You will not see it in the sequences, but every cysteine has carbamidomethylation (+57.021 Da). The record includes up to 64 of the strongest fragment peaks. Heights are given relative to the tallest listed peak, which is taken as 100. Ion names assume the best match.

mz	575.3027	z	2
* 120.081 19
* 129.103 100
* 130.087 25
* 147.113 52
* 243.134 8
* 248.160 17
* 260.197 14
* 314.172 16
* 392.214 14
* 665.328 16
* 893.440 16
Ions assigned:
147.11  y1 +K
248.16  y2 +T
392.21  y4 +GS
665.33  y6 +CL
893.44  y8 +DI
129.10  y1-H2O
130.09  y1-NH3
Candidate: KQDICLGSTK
Confidence in the match: very strong, 99%
PTMs: only the fixed ones
Formula: C47H84N14O17S
Bond coverage: 5 of 9
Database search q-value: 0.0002
Species: Equus caballus
Neutral mass: 1148.591 Da

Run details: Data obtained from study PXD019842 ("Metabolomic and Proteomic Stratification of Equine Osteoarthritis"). The sample analysed here came from Equus caballus. Protease used: trypsin. Run on Q Exactive.